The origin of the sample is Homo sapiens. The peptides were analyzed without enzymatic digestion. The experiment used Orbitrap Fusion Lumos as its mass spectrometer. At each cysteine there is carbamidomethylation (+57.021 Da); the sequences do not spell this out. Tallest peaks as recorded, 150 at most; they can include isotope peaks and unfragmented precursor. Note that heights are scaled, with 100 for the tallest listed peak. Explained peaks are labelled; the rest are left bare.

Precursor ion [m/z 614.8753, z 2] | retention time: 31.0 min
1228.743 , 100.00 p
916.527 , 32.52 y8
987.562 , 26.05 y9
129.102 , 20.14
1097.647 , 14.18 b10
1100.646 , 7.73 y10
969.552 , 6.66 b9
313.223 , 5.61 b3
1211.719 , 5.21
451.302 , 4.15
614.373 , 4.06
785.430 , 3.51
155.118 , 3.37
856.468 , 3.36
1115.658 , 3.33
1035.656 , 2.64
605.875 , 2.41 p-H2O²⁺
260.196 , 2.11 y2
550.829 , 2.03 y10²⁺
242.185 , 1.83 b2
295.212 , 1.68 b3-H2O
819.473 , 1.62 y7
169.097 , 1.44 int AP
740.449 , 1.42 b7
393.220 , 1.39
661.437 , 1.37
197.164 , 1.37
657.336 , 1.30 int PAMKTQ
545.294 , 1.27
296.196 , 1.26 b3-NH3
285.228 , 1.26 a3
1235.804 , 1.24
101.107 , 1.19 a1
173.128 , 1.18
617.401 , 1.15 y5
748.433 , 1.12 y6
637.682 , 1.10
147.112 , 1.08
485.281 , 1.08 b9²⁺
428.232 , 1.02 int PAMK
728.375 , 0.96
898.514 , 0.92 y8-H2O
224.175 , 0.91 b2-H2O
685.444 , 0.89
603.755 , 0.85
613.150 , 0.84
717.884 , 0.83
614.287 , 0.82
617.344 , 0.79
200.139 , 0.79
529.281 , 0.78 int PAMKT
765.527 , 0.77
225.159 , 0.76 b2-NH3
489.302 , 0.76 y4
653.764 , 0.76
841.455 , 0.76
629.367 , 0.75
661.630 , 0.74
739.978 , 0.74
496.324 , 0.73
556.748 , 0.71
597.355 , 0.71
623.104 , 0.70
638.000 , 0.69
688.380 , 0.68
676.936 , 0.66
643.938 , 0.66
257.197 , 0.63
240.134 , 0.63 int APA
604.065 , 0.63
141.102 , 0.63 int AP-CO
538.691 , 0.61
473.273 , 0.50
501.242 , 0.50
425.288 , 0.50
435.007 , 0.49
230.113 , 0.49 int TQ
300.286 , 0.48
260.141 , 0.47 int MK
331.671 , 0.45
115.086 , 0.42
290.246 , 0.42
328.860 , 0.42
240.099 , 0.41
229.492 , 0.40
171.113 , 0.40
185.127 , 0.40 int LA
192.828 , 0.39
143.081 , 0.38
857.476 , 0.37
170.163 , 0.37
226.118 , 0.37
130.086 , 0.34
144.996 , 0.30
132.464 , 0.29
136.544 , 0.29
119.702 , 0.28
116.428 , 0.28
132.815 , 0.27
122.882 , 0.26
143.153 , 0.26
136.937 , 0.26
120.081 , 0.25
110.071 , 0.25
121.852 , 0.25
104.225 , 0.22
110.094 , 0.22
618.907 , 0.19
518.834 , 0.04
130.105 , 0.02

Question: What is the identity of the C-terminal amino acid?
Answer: Leucine or isoleucine, symbol L/I.

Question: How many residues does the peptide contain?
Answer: A total of 11 residues.

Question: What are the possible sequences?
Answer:
- KLAPAMKTQKL (secure)

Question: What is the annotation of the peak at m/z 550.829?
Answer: You are looking at y10²⁺ at m/z 550.829, which corresponds to the last 10 residues (LAPAMKTQKL), charge 2+.